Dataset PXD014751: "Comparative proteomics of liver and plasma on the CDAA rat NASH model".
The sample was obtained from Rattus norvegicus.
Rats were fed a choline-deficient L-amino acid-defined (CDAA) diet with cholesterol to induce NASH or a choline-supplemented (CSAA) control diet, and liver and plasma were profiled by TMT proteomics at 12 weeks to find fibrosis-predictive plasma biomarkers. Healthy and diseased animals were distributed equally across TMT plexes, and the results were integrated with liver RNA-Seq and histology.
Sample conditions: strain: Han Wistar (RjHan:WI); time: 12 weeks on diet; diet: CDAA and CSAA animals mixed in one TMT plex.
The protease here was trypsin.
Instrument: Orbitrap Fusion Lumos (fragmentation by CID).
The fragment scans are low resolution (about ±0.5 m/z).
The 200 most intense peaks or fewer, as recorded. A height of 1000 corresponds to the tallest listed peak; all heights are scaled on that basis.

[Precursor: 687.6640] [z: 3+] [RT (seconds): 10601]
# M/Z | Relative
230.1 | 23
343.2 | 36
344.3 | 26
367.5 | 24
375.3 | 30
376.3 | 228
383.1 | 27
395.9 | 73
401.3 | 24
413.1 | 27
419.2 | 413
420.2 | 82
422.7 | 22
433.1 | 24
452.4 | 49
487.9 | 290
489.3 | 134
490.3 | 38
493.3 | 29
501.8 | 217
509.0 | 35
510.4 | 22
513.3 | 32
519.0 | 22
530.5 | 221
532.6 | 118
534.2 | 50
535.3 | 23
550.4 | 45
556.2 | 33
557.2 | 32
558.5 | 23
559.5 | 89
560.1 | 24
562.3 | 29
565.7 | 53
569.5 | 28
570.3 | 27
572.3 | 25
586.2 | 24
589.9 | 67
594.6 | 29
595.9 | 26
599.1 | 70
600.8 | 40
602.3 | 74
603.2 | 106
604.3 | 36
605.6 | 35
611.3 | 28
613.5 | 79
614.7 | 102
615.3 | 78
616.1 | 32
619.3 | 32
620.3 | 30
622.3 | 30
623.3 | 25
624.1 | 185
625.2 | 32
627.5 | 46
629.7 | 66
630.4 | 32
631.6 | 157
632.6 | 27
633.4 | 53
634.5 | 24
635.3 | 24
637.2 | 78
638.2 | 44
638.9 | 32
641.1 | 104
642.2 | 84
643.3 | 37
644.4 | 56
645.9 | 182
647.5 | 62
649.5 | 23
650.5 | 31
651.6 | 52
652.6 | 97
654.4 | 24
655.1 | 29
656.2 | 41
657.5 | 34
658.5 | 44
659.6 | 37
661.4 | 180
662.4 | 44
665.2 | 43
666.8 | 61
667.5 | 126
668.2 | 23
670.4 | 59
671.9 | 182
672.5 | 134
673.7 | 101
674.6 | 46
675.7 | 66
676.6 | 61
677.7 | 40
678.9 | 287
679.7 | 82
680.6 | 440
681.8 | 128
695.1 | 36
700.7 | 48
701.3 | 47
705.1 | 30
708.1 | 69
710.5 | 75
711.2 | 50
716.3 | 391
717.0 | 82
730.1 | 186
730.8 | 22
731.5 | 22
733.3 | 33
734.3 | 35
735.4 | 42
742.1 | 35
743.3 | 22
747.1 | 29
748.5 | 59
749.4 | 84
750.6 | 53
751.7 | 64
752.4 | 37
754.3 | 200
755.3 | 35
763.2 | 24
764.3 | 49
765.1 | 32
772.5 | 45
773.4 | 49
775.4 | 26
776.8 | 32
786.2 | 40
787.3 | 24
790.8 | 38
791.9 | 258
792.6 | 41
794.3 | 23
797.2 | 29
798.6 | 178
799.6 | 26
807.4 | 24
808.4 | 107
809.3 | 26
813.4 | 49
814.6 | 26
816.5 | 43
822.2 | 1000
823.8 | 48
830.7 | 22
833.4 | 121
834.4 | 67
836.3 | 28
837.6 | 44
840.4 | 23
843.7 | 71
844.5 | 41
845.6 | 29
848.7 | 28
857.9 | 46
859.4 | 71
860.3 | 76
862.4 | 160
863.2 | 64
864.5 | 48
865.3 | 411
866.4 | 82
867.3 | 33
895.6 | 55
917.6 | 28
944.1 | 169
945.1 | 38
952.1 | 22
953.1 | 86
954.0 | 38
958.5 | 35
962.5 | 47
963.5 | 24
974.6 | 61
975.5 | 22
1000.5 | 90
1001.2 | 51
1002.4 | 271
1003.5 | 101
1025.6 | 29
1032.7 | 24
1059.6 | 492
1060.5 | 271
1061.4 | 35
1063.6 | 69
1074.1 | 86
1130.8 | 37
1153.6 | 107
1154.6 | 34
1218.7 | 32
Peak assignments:
| m/z | ion |
|---|---|
| 822.2 | b12²⁺ or y13²⁺ |
| 1059.6 | y8 |
| 419.2 | y3 |
| 865.3 | b6 |
| 1002.4 | b7 |
| 1060.5 | y8+i |
| 530.5 | y8²⁺ |
| 501.8 | b7²⁺ |
| 661.4 | b4 |
| 944.1 | b14²⁺ |
| 833.4 | y6 |
| 808.4 | b5 |
| 614.7 | b9²⁺ |
| 1003.5 | b7+i |
| 866.4 | b6+i |
| 420.2 | y3+i |
| 834.4 | y6+i |
| 534.2 | y4 |
| 962.5 | y7 |
| 662.4 | b4+i |
| 809.3 | b5+i |
| 963.5 | y7+i |
| 535.3 | y4+i |
Candidates, best first:
- (+229.16)-MGNEFGHPEWLDFPR: 99%
Modifications: a TMT 6/10/11-plex tag on the N-terminus
Molecular formula: C92[13C]4H134N23[15N]O25S
Calculated monoisotopic mass: 2059.9777 Da
Precursor error: -3.7 ppm
Share of listed intensity explained: 29%
Backbone bonds with an ion: 9 of 14
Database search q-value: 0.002
From protein: 1,4-alpha-glucan-branching enzyme (Gbe1, A6K4X8)
Position in protein: 539-553
Observed mass: 2059.970 Da
Termini: one end was not made by the enzyme
Stretches of unproven order: M1-E4, W10-L11, F13-P14